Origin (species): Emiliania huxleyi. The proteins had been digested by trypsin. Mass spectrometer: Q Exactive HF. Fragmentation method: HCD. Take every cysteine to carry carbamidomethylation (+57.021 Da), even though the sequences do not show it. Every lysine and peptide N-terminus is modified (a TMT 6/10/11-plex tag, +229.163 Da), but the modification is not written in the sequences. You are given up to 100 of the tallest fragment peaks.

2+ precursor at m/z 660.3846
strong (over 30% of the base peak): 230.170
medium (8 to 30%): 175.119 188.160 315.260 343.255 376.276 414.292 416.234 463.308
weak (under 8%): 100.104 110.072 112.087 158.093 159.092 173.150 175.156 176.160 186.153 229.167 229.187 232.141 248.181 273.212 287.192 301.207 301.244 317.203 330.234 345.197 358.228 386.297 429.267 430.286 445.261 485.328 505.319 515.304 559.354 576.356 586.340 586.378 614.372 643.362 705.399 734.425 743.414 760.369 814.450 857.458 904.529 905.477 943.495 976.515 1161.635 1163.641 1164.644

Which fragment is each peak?
y1 +K = 376.276 | y2 +S = 463.308 | y5 +GVD = 734.425 | y7 +VA = 904.529 | b1 +A = 301.207 | b2 +D = 416.234 | b3 +V = 515.304 | b4 +A = 586.340 | b5 +G = 643.362 | b7 +VD = 857.458 | a1 = 273.212 | intact tag = 230.170

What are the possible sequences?
ADVAGVDSK
Confidence: 0.99

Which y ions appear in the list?
y1, y2, y5 and y7.

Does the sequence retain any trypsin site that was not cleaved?
Zero.